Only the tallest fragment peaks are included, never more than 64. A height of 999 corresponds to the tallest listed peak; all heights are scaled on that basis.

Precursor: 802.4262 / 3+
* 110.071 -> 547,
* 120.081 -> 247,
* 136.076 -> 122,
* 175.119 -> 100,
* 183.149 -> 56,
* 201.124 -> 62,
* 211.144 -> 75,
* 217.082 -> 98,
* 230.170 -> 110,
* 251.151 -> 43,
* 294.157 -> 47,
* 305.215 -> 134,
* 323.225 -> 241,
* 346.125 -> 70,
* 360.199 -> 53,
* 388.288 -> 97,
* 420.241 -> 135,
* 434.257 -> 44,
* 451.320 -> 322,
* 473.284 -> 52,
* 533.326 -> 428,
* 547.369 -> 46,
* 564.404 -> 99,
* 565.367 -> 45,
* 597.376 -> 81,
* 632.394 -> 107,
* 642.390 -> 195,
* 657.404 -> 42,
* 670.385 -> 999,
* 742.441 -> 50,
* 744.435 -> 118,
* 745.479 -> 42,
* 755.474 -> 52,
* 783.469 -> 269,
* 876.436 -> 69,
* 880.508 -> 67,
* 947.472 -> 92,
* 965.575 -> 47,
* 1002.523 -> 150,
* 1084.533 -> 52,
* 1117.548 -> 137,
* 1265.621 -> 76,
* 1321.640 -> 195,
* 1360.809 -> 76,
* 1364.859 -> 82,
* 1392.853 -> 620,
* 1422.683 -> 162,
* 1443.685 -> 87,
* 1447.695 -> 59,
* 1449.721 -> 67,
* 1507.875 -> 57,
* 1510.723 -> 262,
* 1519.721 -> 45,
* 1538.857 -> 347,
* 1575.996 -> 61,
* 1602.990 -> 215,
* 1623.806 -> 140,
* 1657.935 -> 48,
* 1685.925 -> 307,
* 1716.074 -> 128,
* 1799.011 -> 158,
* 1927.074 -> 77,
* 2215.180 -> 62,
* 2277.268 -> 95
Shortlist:
* (tmtpro)-DLHIISTGFDEESAILGAGR - 99%
Molecular formula: C99[13C]7H170N26[15N]2O35 | Calculated monoisotopic mass: 2404.2559 Da | Precursor mass error: +0.4 ppm | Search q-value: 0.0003 | Measured neutral mass: 2404.257 Da
Assigned peaks: 110.07 (immonium H); 120.08 (immonium F); 175.12 (y1); 201.12 (int IS); 217.08 (int ES); 251.15 (int LH); 305.22 (cleaved tag); 346.13 (int EES); 360.20 (y4); 420.24 (b1); 473.28 (y5); 533.33 (b2); 642.39 (a3); 657.40 (y7); 670.39 (b3); 744.44 (y8); 755.47 (a4); 783.47 (b4); 965.58 (b6-H2O); 1002.52 (y10); 1117.55 (y11); 1321.64 (y13); 1422.68 (y14)

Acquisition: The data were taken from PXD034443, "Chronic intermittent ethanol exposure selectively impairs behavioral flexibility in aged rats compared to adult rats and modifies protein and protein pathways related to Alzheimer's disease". Species: Rattus norvegicus. The sample: material: hippocampus; time: young adult (8 weeks old at start); tmt mix: ethanol gavage and water gavage rats; fraction: 21. The protease used was trypsin. Instrument for these spectra: Q Exactive HF.